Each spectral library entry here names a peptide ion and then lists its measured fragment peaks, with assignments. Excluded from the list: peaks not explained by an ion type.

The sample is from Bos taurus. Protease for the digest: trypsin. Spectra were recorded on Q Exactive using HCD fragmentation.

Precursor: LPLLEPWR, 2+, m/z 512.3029
  (175.119 : 18) y_1
  (183.149 : 74) a_2
  (211.144 : 57) b_2
  (324.227 : 19) b_3
  (453.269 : 11) internal-PLLE
  (455.759 : 93) y_7 2+
  (458.251 : 51) y_3
  (587.296 : 44) y_4
  (700.379 : 100) y_5
  (813.461 : 79) y_6
  (910.513 : 33) y_7
P(correct): 99%